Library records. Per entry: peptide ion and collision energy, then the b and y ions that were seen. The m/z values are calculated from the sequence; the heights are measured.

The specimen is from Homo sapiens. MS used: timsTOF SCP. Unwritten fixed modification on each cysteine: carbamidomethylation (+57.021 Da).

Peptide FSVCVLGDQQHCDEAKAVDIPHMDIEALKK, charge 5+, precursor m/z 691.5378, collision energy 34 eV
235.108 53 b2
275.208 51 y2
388.292 67 y3
459.329 66 y4
494.207 61 b4
542.795 46 y9^2
588.372 72 y5
591.321 99 y10^2
701.456 66 y6
705.376 42 y12^2
706.359 91 b6
754.911 61 y13^2
763.381 79 b7
773.824 32 b13^2
790.429 100 y14^2
816.483 61 y7
947.523 11 y8

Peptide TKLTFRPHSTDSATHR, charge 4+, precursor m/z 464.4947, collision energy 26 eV
230.150 73 b2
312.178 56 y2
343.234 34 b3
413.226 77 y3
484.263 61 y4
491.285 68 b8^2
506.234 31 y9^2
554.760 72 y10^2
571.295 100 y5
585.325 52 b10^2
642.838 40 b11^2
686.322 54 y6
706.345 47 y12^2
756.869 44 y13^2
787.369 31 y7
844.504 19 b7
874.401 70 y8

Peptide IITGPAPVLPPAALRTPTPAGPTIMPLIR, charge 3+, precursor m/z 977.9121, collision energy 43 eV
385.245 44 b4
553.334 65 b6
583.342 54 y11^2
650.387 8 b7
742.464 19 y6
749.456 54 b8
810.966 46 y15^2
843.512 54 y7
862.540 25 b9
867.508 19 y16^2
940.565 64 y8
987.072 100 y19^2
997.586 42 y9
1035.598 48 y20^2

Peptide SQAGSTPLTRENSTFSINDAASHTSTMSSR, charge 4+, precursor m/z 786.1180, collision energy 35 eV
216.098 81 b2
287.135 41 b3
344.156 58 b4
431.188 64 b5
453.709 100 y8^2
497.225 57 y9^2
532.236 30 b6
581.271 42 y5
625.775 81 y12^2
668.303 48 y6
739.339 53 y14^2
769.351 43 y7
789.381 11 b15^2
906.410 61 y8
950.429 8 y18^2
993.442 56 y9
1064.479 16 y10

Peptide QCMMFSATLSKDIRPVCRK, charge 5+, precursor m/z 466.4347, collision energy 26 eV
289.096 51 b2
420.137 39 b3
464.779 79 y7^2
522.293 60 y8^2
551.177 61 b4
586.340 98 y9^2
629.856 100 y10^2
659.366 51 y5
736.922 97 y12^2
772.440 62 y13^2

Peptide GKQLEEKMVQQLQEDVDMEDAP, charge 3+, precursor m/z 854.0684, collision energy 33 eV
302.135 54 y3
427.266 43 b4
431.177 50 y4
522.281 60 b9^2
556.309 90 b5
562.218 46 y5
586.311 63 b10^2
650.340 59 b11^2
677.245 24 y6
685.352 56 b6
706.882 81 b12^2
770.911 67 b13^2
835.433 66 b14^2
892.946 72 b15^2
942.480 46 b16^2
999.994 97 b17^2
1043.555 41 b9
1065.514 88 b18^2
1187.549 100 b20^2
1223.067 55 b21^2